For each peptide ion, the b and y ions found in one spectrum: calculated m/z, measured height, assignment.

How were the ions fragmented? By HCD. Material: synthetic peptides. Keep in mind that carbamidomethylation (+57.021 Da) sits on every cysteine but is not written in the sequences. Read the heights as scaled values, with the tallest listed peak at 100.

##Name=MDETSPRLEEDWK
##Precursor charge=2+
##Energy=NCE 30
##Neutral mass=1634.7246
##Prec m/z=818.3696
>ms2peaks
	mz[147.113] = 22 = y1
	mz[247.075] = 13 = b2
	mz[333.192] = 72 = y2
	mz[376.117] = 6 = b3
	mz[448.219] = 7 = y3
	mz[536.775] = 2 = y8++
	mz[577.262] = 5 = y4
	mz[580.291] = 4 = y9++
	mz[630.815] = 8 = y10++
	mz[695.336] = 25 = y11++
	mz[706.304] = 1 = y5
	mz[752.849] = 7 = y12++
	mz[819.388] = 1 = y6
	mz[1059.478] = 7 = b9
	mz[1072.542] = 12 = y8
	mz[1159.574] = 8 = y9
	mz[1188.520] = 7 = b10
	mz[1260.622] = 5 = y10
	mz[1303.547] = 100 = b11
	mz[1489.626] = 12 = b12

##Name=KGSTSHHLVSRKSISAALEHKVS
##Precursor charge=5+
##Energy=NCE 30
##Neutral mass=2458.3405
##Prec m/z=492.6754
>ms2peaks
	mz[106.050] = 53 = y1
	mz[186.124] = 4 = b2
	mz[205.118] = 13 = y2
	mz[235.640] = 33 = y4++
	mz[299.651] = 6 = b6++
	mz[300.161] = 16 = y5++
	mz[333.213] = 40 = y3
	mz[356.703] = 29 = y6++
	mz[368.180] = 34 = b7++
	mz[392.222] = 22 = y7++
	mz[424.722] = 26 = b8++
	mz[427.740] = 6 = y8++
	mz[440.249] = 5 = b12+++
	mz[461.235] = 4 = b5
	mz[469.260] = 4 = b13+++
	mz[470.272] = 94 = y4
	mz[474.257] = 10 = b9++
	mz[506.955] = 4 = b14+++
	mz[535.966] = 8 = b15+++
	mz[537.977] = 24 = y15+++
	mz[559.645] = 21 = b16+++
	mz[571.314] = 8 = y11++
	mz[575.672] = 45 = y16+++
	mz[583.324] = 100 = b17+++
	mz[598.294] = 71 = b6
	mz[599.315] = 78 = y5
	mz[621.018] = 12 = b18+++
	mz[621.358] = 39 = y17+++
	mz[664.032] = 6 = b19+++
	mz[667.045] = 6 = y18+++
	mz[709.719] = 22 = b20+++
	mz[712.399] = 21 = y6
	mz[713.412] = 12 = y13++
	mz[783.436] = 16 = y7
	mz[806.462] = 6 = y15++
	mz[874.482] = 13 = b17++

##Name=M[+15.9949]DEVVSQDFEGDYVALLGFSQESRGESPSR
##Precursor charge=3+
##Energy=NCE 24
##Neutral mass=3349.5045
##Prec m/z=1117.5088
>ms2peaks
	mz[175.119] = 6 = y1
	mz[263.070] = 27 = b2
	mz[392.112] = 54 = b3
	mz[491.181] = 100 = b4
	mz[590.249] = 72 = b5
	mz[677.281] = 7 = b6
	mz[712.332] = 15 = y13++
	mz[768.874] = 12 = y14++
	mz[805.340] = 12 = b7
	mz[825.416] = 6 = y15++
	mz[860.934] = 7 = y16++
	mz[875.433] = 5 = y8
	mz[910.469] = 6 = y17++
	mz[992.000] = 7 = y18++
	mz[1078.024] = 24 = y20++
	mz[1142.546] = 17 = y21++
	mz[1216.080] = 15 = y22++
	mz[1273.593] = 30 = y23++
	mz[1337.623] = 19 = y24++
	mz[1381.139] = 94 = y25++
	mz[1430.673] = 42 = y26++
	mz[1480.207] = 10 = y27++
	mz[1545.188] = 11 = b28++

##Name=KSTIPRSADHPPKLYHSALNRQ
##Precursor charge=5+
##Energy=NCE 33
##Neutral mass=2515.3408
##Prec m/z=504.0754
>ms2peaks
	mz[147.076] = 81 = y1
	mz[216.134] = 3 = b2
	mz[265.656] = 3 = y4++
	mz[301.174] = 1 = y5++
	mz[303.178] = 4 = y2
	mz[344.690] = 5 = y6++
	mz[365.196] = 3 = b10+++
	mz[413.220] = 15 = y7++
	mz[417.220] = 28 = y3
	mz[442.914] = 12 = y11+++
	mz[475.265] = 100 = y12+++
	mz[478.762] = 28 = b9++
	mz[494.752] = 5 = y8++
	mz[520.951] = 12 = y13+++
	mz[530.305] = 54 = y4
	mz[547.291] = 30 = b10++
	mz[551.294] = 8 = y9++
	mz[595.817] = 4 = b11++
	mz[601.342] = 47 = y5
	mz[610.332] = 3 = b16+++
	mz[615.341] = 9 = y10++
	mz[663.867] = 48 = y11++
	mz[688.374] = 63 = y6
	mz[696.368] = 11 = y18+++
	mz[708.391] = 5 = b13++
	mz[712.394] = 29 = y12++
	mz[734.063] = 3 = y19+++
	mz[825.433] = 7 = y7
	mz[956.516] = 5 = b9
	mz[988.496] = 4 = y8
	mz[1101.580] = 2 = y9

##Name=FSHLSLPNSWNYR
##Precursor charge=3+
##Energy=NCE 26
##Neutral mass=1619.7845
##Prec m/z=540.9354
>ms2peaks
	mz[175.119] = 6 = y1
	mz[286.645] = 1 = b5++
	mz[319.656] = 9 = y4++
	mz[338.182] = 19 = y2
	mz[343.187] = 3 = b6++
	mz[363.172] = 11 = y5++
	mz[372.167] = 13 = b3
	mz[391.713] = 19 = b7++
	mz[448.735] = 40 = b8++
	mz[452.225] = 96 = y3
	mz[468.720] = 100 = y7++
	mz[485.251] = 13 = b4
	mz[492.251] = 10 = b9++
	mz[525.262] = 3 = y8++
	mz[572.283] = 26 = b5
	mz[638.305] = 61 = y4
	mz[685.367] = 82 = b6
	mz[693.849] = 1 = y11++
	mz[725.337] = 68 = y5
	mz[737.365] = 3 = y12++
	mz[782.420] = 2 = b7
	mz[839.379] = 35 = y6
	mz[896.462] = 19 = b8
	mz[936.432] = 11 = y7
	mz[983.495] = 10 = b9

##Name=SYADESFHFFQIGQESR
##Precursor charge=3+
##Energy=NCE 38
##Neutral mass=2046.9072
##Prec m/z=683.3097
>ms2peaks
	mz[175.119] = 25 = y1
	mz[251.103] = 74 = b2
	mz[262.151] = 57 = y2
	mz[322.140] = 7 = b3
	mz[391.194] = 12 = y3
	mz[519.252] = 17 = y4
	mz[576.274] = 95 = y5
	mz[624.810] = 19 = y10++
	mz[689.358] = 51 = y6
	mz[741.860] = 4 = y12++
	mz[817.416] = 50 = y7
	mz[863.895] = 4 = y14++
	mz[899.413] = 8 = y15++
	mz[937.369] = 2 = b8
	mz[964.485] = 100 = y8
	mz[1111.553] = 98 = y9
	mz[1248.612] = 32 = y10
	mz[1395.680] = 4 = y11
	mz[1482.712] = 2 = y12

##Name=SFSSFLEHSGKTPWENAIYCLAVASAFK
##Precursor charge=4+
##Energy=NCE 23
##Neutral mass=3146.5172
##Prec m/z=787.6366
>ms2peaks
	mz[147.113] = 19 = y1
	mz[235.108] = 26 = b2
	mz[294.181] = 21 = y2
	mz[347.200] = 6 = y7++
	mz[365.218] = 12 = y3
	mz[403.742] = 9 = y8++
	mz[452.250] = 42 = y4
	mz[483.758] = 12 = y9++
	mz[523.287] = 51 = y5
	mz[565.289] = 39 = y10++
	mz[612.285] = 21 = b16+++
	mz[621.831] = 8 = y11++
	mz[622.356] = 88 = y6
	mz[635.964] = 55 = b17+++
	mz[657.350] = 8 = y12++
	mz[693.393] = 100 = y7
	mz[714.371] = 7 = y13++
	mz[728.013] = 8 = b19+++
	mz[778.893] = 35 = y14++
	mz[781.356] = 19 = b20+++
	mz[806.477] = 58 = y8
	mz[819.051] = 11 = b21+++
	mz[842.730] = 15 = b22+++
	mz[953.442] = 82 = b17++
	mz[966.508] = 55 = y9
	mz[971.813] = 32 = y26+++
	mz[1009.984] = 52 = b18++
	mz[1091.516] = 20 = b19++
	mz[1129.571] = 61 = y10
	mz[1171.531] = 19 = b20++
	mz[1263.592] = 16 = b22++

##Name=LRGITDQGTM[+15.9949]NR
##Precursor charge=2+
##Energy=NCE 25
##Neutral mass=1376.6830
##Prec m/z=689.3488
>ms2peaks
	mz[175.119] = 6 = y1
	mz[270.192] = 9 = b2
	mz[289.162] = 1 = y2
	mz[440.298] = 2 = b4
	mz[541.346] = 3 = b5
	mz[594.266] = 2 = y5
	mz[656.373] = 100 = b6
	mz[722.325] = 77 = y6
	mz[784.431] = 4 = b7
	mz[837.352] = 2 = y7
	mz[938.400] = 5 = y8
	mz[1089.536] = 2 = b10
	mz[1108.505] = 13 = y10
	mz[1203.579] = 2 = b11